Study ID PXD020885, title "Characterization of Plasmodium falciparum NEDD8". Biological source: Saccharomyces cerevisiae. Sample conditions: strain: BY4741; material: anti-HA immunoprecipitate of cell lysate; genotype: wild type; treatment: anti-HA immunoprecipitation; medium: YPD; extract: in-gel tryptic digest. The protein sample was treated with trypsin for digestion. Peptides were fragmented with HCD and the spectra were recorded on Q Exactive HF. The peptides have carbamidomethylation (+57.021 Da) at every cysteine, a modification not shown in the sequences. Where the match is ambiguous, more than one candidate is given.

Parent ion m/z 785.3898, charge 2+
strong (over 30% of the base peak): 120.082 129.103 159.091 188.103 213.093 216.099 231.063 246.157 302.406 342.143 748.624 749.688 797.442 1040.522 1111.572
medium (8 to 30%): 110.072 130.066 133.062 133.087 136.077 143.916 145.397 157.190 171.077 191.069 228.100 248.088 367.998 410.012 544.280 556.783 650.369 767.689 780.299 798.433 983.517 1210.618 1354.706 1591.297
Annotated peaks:
- y2, 246.157
- y5, 650.369
- y6, 797.442
- y7, 983.517
- y8, 1040.522
- y9, 1111.572
- y10, 1210.618
- y12, 1354.706
- b2, 216.099
- b4-H2O, 342.143
- a2, 188.103
- immonium F, 120.082
- immonium Y, 136.077
- immonium W, 159.091
Likeliest peptide: NTGSVAGWFYQLAR
Estimated confidence: 0.90
PTMs: none
Elemental formula: C72H104N20O20
Mass error: -5.4 ppm
Share of listed intensity explained: 54%
Bond coverage: 8 of 13
Species: Saccharomyces cerevisiae
Measured neutral mass: 1568.765 Da
Residues the ladder does not order: N1-T2, G3-S4, Y10-L12, A13-R14